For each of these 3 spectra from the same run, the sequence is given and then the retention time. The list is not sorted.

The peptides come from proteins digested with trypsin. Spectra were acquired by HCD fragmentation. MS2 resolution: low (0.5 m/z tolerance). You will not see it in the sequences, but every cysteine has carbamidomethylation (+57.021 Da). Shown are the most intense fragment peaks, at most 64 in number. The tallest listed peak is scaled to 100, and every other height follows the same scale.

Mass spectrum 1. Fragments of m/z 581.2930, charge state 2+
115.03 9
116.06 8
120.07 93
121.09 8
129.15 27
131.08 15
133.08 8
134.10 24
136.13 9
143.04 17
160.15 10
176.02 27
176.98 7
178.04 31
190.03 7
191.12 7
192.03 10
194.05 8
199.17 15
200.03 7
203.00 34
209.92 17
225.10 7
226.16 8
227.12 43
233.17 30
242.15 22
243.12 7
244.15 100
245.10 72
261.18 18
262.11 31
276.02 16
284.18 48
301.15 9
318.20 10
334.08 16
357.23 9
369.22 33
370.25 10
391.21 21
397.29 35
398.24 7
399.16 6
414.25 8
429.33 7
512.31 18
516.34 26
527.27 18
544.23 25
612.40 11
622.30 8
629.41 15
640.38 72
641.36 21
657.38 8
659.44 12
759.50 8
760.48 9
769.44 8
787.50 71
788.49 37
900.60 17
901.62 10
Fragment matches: 120.07 is immonium F | 134.10 is y1 | 226.16 is b2-H2O | 227.12 is b2-NH3 | 244.15 is b2 | 262.11 is y2 | 357.23 is y3-H2O | 527.27 is b5 | 612.40 is a6 | 622.30 is b6-H2O | 640.38 is b6 | 641.36 is b6 isotope | 769.44 is b7-H2O | 787.50 is b7 | 788.49 is b7 isotope | 900.60 is b8 | 901.62 is b8 isotope
Call: KDPEGLFLQD
Confidence: secure, 99%
RT (min): 60.7

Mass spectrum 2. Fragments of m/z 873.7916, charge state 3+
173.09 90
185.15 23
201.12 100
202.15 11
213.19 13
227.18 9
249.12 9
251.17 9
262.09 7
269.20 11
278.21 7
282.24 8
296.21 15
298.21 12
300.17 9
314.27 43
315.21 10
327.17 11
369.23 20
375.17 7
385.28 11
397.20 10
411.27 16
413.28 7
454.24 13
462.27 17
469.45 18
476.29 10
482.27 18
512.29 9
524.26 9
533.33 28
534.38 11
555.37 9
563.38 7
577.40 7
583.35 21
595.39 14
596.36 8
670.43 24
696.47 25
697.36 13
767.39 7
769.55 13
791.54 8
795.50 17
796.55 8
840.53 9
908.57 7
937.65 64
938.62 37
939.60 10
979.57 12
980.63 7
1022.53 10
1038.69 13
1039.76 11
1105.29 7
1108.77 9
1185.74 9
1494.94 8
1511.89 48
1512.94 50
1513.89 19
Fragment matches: 173.09 is a2 | 201.12 is b2 | 262.09 is y2 | 296.21 is b3-H2O | 314.27 is b3 | 375.17 is y3 | 385.28 is y7++ or a4 | 413.28 is b4 | 462.27 is y4 | 469.45 is y9++ | 533.33 is y5 | 534.38 is y5 isotope | 670.43 is y6 | 769.55 is y7 | 791.54 is b14++ | 840.53 is y8 | 937.65 is y9 | 938.62 is y9 isotope | 1038.69 is y10 | 1039.76 is y10 isotope | 1108.77 is b10 | 1185.74 is y11 | 1494.94 is y14-NH3 | 1511.89 is y14 | 1512.94 is y14 isotope
Call: SLLVTLACHLPNDFTPAVHASLDK
Confidence: secure, 99%
RT (min): 86.6

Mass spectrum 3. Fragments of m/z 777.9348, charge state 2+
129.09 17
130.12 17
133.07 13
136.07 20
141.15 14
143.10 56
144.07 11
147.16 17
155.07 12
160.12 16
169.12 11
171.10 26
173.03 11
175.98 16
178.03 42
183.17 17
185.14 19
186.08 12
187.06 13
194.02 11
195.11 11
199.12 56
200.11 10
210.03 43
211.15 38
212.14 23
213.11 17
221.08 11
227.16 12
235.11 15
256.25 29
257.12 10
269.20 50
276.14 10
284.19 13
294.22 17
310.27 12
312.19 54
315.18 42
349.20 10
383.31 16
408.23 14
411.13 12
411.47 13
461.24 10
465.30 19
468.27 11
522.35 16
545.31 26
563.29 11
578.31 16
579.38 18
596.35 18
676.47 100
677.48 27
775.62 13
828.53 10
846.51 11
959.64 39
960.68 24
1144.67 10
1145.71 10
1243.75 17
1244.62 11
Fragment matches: 171.10 is a2 | 199.12 is b2 | 269.20 is y2 | 284.19 is a3 | 294.22 is b3-H2O | 312.19 is b3 | 383.31 is a4 | 411.13 is b4 | 465.30 is y4 | 468.27 is b5 | 522.35 is y5 | 578.31 is b6-H2O | 579.38 is y6 or b6-NH3 | 596.35 is b6 | 676.47 is y7 | 677.48 is y7 isotope | 959.64 is y10 | 960.68 is y10 isotope | 1144.67 is y12 | 1243.75 is y13 | 1244.62 is y13 isotope
Call: TPIVGQPSVPGGPVHL
Confidence: secure, 99%
RT (min): 68.8